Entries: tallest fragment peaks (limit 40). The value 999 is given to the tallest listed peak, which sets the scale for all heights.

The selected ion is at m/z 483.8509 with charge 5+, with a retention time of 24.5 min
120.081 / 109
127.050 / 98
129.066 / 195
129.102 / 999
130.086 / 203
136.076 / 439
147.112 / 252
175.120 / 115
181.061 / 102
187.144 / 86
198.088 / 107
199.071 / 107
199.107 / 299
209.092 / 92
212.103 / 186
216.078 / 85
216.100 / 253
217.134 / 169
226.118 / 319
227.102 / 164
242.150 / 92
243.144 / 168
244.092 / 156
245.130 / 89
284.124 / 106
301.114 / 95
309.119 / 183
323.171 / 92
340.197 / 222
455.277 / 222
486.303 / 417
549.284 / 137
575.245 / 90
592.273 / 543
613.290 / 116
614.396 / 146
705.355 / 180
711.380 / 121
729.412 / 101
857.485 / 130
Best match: KNEGYLQSQLGNPEGADKPNKK - good
Modifications: none
Chemical formula: C103H167N31O36
Precursor mass error: -0.4 ppm
Cleavages seen: 7 of 21
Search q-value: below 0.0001
Species: Proteus mirabilis
Measured neutral mass: 2414.218 Da
Stretches of unproven order: K1-N2, E3-Y5, Q7-E14, G15-D17, P19-K21
Assignments: [(147.112, "y1"), (486.303, "y4"), (614.396, "y5"), (857.485, "y8"), (243.144, "b2"), (592.273, "b5"), (705.355, "b6"), (129.102, "y1-H2O"), (130.086, "y1-NH3"), (226.118, "b2-NH3"), (575.245, "b5-NH3"), (244.092, "int GAD"), (284.124, "int PEG"), (301.114, "int NEG"), (340.197, "int KPN"), (136.076, "immonium Y")]

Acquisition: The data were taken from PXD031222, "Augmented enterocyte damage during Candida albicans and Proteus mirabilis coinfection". Species listed for the study: Candida albicans and Proteus mirabilis HI4320. Sample conditions: strain: HI4320; medium: KBM cell culture medium; treatment: none (unconditioned medium); time: 5 h. Protein digestion was performed with trypsin. Measured on Q Exactive HF.